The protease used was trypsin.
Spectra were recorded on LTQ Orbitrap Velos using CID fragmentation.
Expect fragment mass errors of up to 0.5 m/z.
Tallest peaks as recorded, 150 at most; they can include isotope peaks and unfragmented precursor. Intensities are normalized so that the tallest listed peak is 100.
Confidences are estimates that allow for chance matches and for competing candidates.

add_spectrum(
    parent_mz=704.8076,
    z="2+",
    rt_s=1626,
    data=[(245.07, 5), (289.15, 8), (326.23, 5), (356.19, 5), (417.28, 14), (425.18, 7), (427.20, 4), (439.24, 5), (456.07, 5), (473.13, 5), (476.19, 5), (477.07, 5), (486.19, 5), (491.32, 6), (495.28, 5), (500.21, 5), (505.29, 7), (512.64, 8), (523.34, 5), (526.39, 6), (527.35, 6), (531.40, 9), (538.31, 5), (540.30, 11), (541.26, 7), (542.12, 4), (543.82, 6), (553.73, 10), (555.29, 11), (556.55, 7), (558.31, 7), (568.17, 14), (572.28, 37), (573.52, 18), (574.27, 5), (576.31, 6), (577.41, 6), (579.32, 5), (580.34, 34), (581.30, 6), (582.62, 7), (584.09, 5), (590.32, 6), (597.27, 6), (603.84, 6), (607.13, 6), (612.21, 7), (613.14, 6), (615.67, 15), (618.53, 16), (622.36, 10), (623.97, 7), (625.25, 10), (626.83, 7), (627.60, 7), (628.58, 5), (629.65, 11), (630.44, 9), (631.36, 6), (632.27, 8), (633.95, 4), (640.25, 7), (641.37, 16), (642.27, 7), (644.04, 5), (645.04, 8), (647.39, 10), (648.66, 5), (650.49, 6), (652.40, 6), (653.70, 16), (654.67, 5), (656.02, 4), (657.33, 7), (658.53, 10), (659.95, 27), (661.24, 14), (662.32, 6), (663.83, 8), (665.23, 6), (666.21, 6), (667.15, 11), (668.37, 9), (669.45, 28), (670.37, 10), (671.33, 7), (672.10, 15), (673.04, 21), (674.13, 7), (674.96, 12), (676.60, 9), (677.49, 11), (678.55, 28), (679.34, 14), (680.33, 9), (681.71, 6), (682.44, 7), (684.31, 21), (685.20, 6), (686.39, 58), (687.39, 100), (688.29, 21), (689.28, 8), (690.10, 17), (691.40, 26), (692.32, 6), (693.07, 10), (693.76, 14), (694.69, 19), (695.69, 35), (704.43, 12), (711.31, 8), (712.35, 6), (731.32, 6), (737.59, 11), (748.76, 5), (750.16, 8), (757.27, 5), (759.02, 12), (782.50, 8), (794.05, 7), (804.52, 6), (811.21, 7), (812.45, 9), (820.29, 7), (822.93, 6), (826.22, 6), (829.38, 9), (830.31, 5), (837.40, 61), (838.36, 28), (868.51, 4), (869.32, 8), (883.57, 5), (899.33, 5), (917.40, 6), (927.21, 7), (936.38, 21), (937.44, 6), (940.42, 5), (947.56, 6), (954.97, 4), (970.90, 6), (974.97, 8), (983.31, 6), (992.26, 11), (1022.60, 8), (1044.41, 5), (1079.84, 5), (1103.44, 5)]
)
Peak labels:
mz,ion
289.15,y2
417.28,y3
580.34,y4
837.40,y6
936.38,y7
647.39,y10^2
245.07,b2
473.13,b4
572.28,b5
829.38,b7
992.26,b8
456.07,b4-NH3
555.29,b5-NH3
684.31,b6-NH3
1103.44,b9-NH3
695.69,parent-H2O^2
581.30,y4 13C
685.20,b6-NH3 13C
830.31,b7 13C
838.36,y6 13C
937.44,y7 13C
Call: DENNVEQYQNR (99%)
Formula: C56H85N19O24
Calculated monoisotopic mass: 1407.6015 Da
Mass error: -0.6 ppm
Explained intensity: 22%
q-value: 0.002
Measured neutral mass: 1407.601 Da
Stretches of unproven order: E6-Q7, N10-R11